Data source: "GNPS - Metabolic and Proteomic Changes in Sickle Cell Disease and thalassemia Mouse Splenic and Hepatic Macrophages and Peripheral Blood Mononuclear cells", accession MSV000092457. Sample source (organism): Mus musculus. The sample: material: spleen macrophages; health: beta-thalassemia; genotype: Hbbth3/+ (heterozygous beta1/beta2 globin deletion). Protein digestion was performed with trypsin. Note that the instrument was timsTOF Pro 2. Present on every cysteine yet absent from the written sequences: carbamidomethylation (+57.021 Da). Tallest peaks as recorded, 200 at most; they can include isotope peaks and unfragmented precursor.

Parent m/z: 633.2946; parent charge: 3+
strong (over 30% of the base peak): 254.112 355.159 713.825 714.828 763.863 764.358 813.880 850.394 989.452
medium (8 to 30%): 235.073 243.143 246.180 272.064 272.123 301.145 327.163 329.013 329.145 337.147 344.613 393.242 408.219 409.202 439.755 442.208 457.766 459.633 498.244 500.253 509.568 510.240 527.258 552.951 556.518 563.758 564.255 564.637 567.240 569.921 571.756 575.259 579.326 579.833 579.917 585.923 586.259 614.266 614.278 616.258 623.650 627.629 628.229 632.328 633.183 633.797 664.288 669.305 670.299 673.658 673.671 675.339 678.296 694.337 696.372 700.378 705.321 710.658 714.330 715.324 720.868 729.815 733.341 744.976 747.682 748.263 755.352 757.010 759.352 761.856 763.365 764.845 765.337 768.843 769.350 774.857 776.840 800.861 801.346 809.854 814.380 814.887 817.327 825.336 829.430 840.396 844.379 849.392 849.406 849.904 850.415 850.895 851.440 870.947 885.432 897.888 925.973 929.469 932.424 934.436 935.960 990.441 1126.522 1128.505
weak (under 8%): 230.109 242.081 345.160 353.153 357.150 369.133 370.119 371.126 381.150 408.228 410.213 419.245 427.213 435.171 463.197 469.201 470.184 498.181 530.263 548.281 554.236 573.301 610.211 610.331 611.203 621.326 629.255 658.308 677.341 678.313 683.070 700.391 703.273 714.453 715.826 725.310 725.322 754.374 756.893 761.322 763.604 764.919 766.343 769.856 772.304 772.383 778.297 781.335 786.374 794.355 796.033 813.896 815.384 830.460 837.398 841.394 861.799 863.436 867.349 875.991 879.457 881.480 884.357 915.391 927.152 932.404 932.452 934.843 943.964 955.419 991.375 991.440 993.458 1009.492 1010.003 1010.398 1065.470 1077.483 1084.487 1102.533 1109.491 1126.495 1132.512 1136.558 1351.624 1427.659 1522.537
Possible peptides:
  EAATVAQTHGPCQEKDR, probability 0.99
Theoretical neutral mass: 1896.8748 Da; Precursor error: -6.8 ppm; Explained intensity: 25%; Bond coverage: 11 of 16; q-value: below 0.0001; Neutral mass: 1896.862 Da
Peak identities:
254.11,b3-H2O
272.12,b3
355.16,b4-H2O
530.26,y4-NH3
563.76,y9 2+
564.26,y9 2+ iso1
614.28,y10 2+
627.63,p-NH3 3+
658.31,y5-NH3
669.31,y11-H2O 2+
675.34,y5
678.30,y11 2+
705.32,y12-NH3 2+
713.83,y12 2+
714.33,y12 2+ iso1
754.37,b8-H2O
755.35,b8-NH3
763.37,y13 2+
772.38,b8
813.88,y14 2+
814.38,y14 2+ iso1
814.89,y14 2+ iso2
815.38,y14 2+ iso3
840.40,y15-H2O 2+
849.41,y15 2+
849.90,y15 2+ iso1
915.39,y7-NH3
932.42,y7
989.45,y8
1109.49,y9-NH3
1126.52,y9
1351.62,b13